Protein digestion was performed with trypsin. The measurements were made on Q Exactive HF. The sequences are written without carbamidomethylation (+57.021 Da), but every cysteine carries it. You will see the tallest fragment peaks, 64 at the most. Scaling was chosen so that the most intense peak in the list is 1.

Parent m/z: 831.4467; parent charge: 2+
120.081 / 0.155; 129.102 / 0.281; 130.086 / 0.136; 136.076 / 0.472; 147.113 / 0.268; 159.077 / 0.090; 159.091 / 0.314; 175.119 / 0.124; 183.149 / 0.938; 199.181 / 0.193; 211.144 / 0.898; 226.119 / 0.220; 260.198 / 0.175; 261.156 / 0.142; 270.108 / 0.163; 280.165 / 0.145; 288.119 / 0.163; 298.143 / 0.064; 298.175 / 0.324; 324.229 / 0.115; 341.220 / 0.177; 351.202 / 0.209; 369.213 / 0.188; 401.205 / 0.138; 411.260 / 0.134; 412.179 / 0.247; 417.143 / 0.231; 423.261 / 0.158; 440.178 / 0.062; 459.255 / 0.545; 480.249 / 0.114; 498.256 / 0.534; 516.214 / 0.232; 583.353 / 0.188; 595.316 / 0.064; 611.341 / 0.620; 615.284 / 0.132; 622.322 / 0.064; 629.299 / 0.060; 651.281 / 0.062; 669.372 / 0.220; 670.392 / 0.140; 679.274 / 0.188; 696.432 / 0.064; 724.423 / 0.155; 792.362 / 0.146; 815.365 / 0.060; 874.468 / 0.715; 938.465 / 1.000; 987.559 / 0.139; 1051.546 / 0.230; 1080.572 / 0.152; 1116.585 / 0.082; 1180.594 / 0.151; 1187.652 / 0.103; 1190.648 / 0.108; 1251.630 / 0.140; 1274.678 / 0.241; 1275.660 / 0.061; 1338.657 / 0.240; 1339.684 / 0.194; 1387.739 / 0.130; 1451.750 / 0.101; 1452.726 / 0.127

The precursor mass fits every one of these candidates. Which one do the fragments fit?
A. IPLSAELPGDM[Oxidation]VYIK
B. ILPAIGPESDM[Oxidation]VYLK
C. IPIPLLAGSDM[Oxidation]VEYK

Pick A, IPLSAELPGDM[Oxidation]VYIK. In terms of matched b and y ions, the counts are 14 for A, 6 for B and 5 for C.

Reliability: 0.99
Assignments: 147.11: y(1) +K, 260.20: y(2) +I, 423.26: y(3) +Y, 938.47: y(8), 1051.55: y(9) +L, 1180.59: y(10) +E, 1251.63: y(11) +A, 1338.66: y(12) +S, 1451.75: y(13) +L, 211.14: b(2) +IP, 324.23: b(3) +L, 411.26: b(4) +S, 611.34: b(6) +AE, 724.42: b(7) +L, 129.10: y(1)-18, 130.09: y(1)-17, 874.47: y(8)-64, 1387.74: y(13)-64, 183.15: a(2), 696.43: a(7), 159.08: internal SA, 270.11: internal PGD, 280.17: internal PLS-18, 288.12: internal SAE, 298.18: internal PLS, 369.21: internal PLSA, 401.21: internal LSAE, 417.14: internal PGDM[Oxidation], 498.26: internal PLSAE, 516.21: internal PGDM[Oxidation]V, 679.27: internal PGDM[Oxidation]VY, 136.08: immonium Y